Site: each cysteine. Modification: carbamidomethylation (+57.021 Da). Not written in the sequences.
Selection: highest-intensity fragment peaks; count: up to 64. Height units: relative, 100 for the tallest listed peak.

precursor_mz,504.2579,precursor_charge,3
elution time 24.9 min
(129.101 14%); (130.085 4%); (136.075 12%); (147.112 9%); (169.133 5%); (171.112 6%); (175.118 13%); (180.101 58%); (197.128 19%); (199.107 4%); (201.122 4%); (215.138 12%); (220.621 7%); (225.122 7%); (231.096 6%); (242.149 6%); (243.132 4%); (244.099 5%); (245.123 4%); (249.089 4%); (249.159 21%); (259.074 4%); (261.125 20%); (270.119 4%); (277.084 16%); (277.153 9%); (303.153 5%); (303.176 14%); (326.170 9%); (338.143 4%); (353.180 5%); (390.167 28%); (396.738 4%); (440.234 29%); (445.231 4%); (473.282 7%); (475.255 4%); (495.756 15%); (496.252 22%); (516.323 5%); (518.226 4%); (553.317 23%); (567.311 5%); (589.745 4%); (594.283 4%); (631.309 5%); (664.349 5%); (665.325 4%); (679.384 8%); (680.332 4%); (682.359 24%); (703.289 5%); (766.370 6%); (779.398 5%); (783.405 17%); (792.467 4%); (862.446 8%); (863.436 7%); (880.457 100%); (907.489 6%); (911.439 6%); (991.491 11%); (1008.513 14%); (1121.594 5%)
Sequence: IM[Oxidation]EIQPTELHQR (prob. 99%)
Mods: oxidation on M2
Molecular formula: C64H107N19O21S
Theoretical neutral mass: 1509.7610 Da
Mass error: -6.0 ppm
Explained intensity: 66%
Cleavages seen: 10 of 11
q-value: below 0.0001
Protein match: Fructose-1,6-bisphosphatase class 1 (fbp, A5FMJ5)
Position in protein: 302-313
Organism: Flavobacterium johnsoniae
Order taken from the database: I1-M2
Fragment matches: y7 at 880.46, y3 at 440.23, b3 at 390.17, y5 at 682.36, y4 at 553.32, y8-NH3++ at 496.25, b2 at 261.13, b2-CH4SO at 197.13, y6 at 783.41, internal M[Oxidation]E at 277.08, y8-H2O++ at 495.76, y8 at 1008.51, y2 at 303.18, y1 at 175.12, internal EI-CO at 215.14, y8-NH3 at 991.49, b3-CH4SO at 326.17, y7-H2O at 862.45, y3++ at 220.62, internal EI-H2O at 225.12, y7-NH3 at 863.44, internal PT-CO at 171.11, internal TE at 231.10, internal IQ at 242.15, b5 at 631.31, b5-CH4SO at 567.31, y5-H2O at 664.35, y9 at 1121.59, internal PT at 199.11, internal M[Oxidation]E-H2O at 259.07, internal M[Oxidation]E-CO at 249.09, internal M[Oxidation]EIQ at 518.23, internal EI at 243.13

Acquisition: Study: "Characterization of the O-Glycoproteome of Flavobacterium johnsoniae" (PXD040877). Sample from Flavobacterium johnsoniae UW101. Enzyme: trypsin. Instrument: Orbitrap Fusion Lumos.